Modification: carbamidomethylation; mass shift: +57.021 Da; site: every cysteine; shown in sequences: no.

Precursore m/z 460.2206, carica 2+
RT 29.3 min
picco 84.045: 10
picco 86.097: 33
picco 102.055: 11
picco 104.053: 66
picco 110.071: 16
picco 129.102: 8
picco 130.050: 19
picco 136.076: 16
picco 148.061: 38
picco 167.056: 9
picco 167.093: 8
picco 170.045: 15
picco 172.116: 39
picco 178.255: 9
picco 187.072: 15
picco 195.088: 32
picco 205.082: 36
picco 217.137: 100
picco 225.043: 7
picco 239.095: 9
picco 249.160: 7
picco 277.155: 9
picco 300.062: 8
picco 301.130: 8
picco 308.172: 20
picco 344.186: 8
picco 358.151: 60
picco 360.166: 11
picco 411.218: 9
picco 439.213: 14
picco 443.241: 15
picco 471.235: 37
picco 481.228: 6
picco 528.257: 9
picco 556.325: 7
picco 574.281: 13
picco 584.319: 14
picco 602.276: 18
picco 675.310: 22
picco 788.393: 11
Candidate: MIGHYLGE
Probability correct: 99%
PTMs: none | Bonds covered: 6 of 7 | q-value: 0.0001 | Organism: Homo sapiens | Residues whose order the peaks leave open: G3-H4
What each peak is: 148.061 is y1; 205.082 is y2; 481.228 is y4; 675.310 is y6; 788.393 is y7; 439.213 is b4; 602.276 is b5; 130.050 is y1-H2O; 187.072 is y2-H2O; 217.137 is a2; 411.218 is a4; 574.281 is a5; 167.093 is internal GH-CO; 195.088 is internal GH; 249.160 is internal YL-CO; 277.155 is internal YL; 301.130 is internal HY; 308.172 is internal IGH; 358.151 is internal GHY; 471.235 is internal IGHY; 84.045 is E-H2O immonium; 86.097 is L/I immonium; 102.055 is E immonium; 104.053 is M immonium; 110.071 is H immonium; 136.076 is Y immonium

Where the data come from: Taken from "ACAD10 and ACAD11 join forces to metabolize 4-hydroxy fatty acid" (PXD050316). Organism of origin: Homo sapiens. HA/SBP-tagged ACAD10 affinity-purified from HepG2 lysate with anti-HA or streptavidin beads; S-Trap digestion with trypsin/LysC; nano-LC reversed-phase C18 gradient; Orbitrap Fusion Lumos DDA with HCD, Orbitrap MS1/MS2; Proteome Discoverer Sequest search. Spectra from Orbitrap Fusion Lumos, fragmentation method HCD.